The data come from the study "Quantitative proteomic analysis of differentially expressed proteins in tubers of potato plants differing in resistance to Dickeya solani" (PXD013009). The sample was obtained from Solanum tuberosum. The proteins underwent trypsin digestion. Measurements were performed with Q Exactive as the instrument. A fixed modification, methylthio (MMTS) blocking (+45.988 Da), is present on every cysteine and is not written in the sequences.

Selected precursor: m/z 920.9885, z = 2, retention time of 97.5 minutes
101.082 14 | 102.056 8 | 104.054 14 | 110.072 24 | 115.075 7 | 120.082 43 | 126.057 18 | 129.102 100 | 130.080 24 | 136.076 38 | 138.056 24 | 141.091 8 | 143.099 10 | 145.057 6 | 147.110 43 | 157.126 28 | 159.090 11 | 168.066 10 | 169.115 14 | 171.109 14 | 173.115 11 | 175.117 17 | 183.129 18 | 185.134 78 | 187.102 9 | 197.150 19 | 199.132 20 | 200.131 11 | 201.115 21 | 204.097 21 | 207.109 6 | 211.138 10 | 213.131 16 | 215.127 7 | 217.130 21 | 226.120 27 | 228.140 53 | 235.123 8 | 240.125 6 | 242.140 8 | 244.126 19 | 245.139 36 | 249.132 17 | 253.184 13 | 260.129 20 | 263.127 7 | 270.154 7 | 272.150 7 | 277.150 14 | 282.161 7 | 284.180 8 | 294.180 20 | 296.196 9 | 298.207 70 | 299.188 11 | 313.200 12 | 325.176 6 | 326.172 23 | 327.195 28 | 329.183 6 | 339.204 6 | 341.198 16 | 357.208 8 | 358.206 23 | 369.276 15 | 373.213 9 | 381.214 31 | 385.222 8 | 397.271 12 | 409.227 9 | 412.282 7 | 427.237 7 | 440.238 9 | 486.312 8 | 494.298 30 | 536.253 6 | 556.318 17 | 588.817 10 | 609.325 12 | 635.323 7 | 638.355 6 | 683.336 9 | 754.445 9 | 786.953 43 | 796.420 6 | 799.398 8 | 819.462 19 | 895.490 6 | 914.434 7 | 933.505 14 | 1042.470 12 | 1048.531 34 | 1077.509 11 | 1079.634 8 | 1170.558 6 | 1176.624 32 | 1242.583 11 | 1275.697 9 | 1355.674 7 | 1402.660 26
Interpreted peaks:
147.110 → y1 +K
1042.470 → y10
1242.583 → y12 +SL
1355.674 → y13 +L
486.312 → b4
129.102 → y1-H2O
244.126 → y2-H2O
102.056 → immonium E
104.054 → immonium M
120.082 → immonium F
Proposed sequence: KMLLLSLGTGTTSEFDK
Estimated confidence: 0.90
Mods: none | Theoretical neutral mass: 1839.9652 Da | Error: -1.5 ppm